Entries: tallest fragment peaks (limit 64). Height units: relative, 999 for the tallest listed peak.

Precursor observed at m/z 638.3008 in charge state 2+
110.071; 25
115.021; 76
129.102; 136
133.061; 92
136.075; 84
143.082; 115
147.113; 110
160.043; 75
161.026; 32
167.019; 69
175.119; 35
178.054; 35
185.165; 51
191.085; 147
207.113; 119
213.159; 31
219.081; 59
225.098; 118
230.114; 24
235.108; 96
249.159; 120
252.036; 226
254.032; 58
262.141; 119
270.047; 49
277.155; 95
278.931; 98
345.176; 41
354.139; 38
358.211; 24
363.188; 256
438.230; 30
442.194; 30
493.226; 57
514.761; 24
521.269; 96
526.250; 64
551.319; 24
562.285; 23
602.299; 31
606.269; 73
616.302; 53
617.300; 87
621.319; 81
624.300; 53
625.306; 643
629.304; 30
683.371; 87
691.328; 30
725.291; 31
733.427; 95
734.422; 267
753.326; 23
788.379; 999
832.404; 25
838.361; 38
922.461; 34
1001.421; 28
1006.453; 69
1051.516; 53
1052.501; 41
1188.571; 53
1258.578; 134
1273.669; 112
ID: SHENQEIYQK - likely
Precursor neutral mass: 1274.587 Da
What each peak is: {"110.071": "imm H", "129.102": "y1-H2O", "136.075": "imm Y", "147.113": "y1", "225.098": "b2", "354.139": "b3", "438.230": "y3", "526.250": "y8^2+", "551.319": "y4", "629.304": "p-H2O^2+", "725.291": "b6", "838.361": "b7", "922.461": "y7", "1001.421": "b8", "1051.516": "y8", "1188.571": "y9"}

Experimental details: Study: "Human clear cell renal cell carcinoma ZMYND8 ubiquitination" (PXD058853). Species sampled: Homo sapiens. Sample conditions: strain: HEK293T; material: cell lysate immunoprecipitate; genotype: overexpression of tagged ZMYND8, ubiquitin and SPOP. Digestion enzyme: trypsin. Recorded on LTQ Orbitrap Elite. Note that fragments of known charge are reported as if singly charged.